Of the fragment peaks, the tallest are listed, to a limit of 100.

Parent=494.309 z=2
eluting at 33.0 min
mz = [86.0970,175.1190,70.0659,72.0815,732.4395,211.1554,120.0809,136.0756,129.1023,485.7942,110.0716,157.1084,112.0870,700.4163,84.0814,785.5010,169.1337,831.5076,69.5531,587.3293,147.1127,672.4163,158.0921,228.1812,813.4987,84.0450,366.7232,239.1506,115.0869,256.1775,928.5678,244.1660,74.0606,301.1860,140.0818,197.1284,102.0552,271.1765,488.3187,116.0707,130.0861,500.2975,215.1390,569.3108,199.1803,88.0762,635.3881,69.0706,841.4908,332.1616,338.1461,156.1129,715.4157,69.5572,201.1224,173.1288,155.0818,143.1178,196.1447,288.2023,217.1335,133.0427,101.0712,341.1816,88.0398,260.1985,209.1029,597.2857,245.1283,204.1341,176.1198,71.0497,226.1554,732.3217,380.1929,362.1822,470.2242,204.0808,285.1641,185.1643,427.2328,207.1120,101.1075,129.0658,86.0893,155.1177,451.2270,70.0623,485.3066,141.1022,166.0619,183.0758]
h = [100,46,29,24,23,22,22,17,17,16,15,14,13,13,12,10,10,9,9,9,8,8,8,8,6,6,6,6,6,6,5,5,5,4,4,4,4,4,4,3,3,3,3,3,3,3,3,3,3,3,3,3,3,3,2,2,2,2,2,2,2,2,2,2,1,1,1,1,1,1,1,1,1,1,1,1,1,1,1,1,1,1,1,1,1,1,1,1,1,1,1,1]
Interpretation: RVPFSLLR [secure, 99%]
Share of listed intensity explained: 66%
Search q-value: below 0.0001
Protein: Heat shock protein beta-1 (HSPB1, P04792)
Position in protein: 5-12
Neutral mass: 986.603 Da
Peak identities: imm. L/I (86.0970), y1 (175.1190), imm. P (70.0659), imm. V (72.0815), y6 (732.4395), imm. F (120.0809), p-NH3²⁺ (485.7942), y1-H2O (157.1084), imm. R-NH3 (112.0870), b6 (700.4163), a7 (785.5010), internal-VP-CO (169.1337), y7 (831.5076), b5 (587.3293), a6 (672.4163), y1-NH3 (158.0921), a2 (228.1812), b7 (813.4987), y6²⁺ (366.7232), b2-NH3 (239.1506), b2 (256.1775), internal-VP (197.1284), y2-NH3 (271.1765), y4 (488.3187), b4 (500.2975), y5 (635.3881), internal-PFS (332.1616), y6-NH3 (715.4157), internal-SL (201.1224), internal-SL-CO (173.1288), y2 (288.2023), internal-PF-CO (217.1335), internal-PF (245.1283), b5-H2O²⁺ (285.1641), p-H2O²⁺ (485.3066)

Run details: Sample from Homo sapiens. Conditions of this sample: strain: RT-112; material: cultured cells; genotype: empty vector control; health: urothelial carcinoma; medium: DMEM GlutaMAX with 10% fetal calf serum. Proteolytic enzyme: trypsin. MS instrument: Q Exactive | fragmentation: HCD.